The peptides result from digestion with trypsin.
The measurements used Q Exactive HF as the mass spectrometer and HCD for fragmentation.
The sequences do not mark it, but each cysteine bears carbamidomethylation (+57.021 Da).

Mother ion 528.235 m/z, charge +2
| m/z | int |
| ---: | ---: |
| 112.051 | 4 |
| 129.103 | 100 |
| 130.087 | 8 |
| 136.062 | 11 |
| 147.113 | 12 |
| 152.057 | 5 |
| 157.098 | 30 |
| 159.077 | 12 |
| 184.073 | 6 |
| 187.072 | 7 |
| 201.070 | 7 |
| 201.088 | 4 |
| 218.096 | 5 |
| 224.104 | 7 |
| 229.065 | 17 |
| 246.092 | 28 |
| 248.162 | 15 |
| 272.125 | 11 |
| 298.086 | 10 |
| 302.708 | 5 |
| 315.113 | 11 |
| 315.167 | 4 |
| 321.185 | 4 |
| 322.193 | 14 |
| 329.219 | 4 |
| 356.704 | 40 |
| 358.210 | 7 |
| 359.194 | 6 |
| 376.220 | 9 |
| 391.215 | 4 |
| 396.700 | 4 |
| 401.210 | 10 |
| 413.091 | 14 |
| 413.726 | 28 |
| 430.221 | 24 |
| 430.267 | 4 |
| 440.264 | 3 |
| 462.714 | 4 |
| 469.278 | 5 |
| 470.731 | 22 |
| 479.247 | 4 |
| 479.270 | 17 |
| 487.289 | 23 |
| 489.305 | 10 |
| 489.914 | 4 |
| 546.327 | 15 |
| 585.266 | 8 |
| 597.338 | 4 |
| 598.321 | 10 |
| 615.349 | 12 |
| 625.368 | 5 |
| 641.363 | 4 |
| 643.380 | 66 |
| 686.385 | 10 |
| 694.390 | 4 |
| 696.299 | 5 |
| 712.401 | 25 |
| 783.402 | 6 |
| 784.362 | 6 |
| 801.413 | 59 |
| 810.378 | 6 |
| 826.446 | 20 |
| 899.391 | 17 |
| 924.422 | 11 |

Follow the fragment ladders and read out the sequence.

With a charge of 2+, the precursor at m/z 528.235 amounts to 1054.455 Da as a neutral molecule.

y series from the C-terminal end, starting value H2O + H+ (19.018):
y1 147.113: +128.095 = K
y2 248.162: +101.049 = T
y3 376.220: +128.058 = Q
y4 489.305: +113.085 = L/I
y5 546.327: +57.022 = G
y6 643.380: +97.053 = P
y7 810.378: +166.998 = S(+79.97)
y8 924.422: +114.044 = N
Mass difference, last y ion to MH+: 131.04 = M

b series from the N-terminal end, starting value H+ (1.007):
b2 246.092: +245.085 = possibly M + N
b3 413.091: +166.999 = S(+79.97)

Result: MNS[Phospho]PGLQTK, 1054.452 Da (calculated). Caveat: nothing in these steps tells L from I.

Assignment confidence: confident, 99%
Annotation: 129.10 -> y1-H2O, 130.09 -> y1-NH3, 147.11 -> y1, 218.10 -> a2, 229.07 -> b2-NH3, 246.09 -> b2, 248.16 -> y2, 315.11 -> b3-H3PO4, 322.19 -> y6 2+, 356.70 -> y7-H3PO4 2+, 358.21 -> y3-H2O, 359.19 -> y3-NH3, 376.22 -> y3, 413.09 -> b3, 413.73 -> y8-H3PO4 2+, 462.71 -> y8 2+, 479.25 -> precursor-H3PO4 2+, 489.31 -> y4, 546.33 -> y5, 625.37 -> y6-H2O, 643.38 -> y6, 712.40 -> y7-H3PO4, 810.38 -> y7, 826.45 -> y8-H3PO4, 924.42 -> y8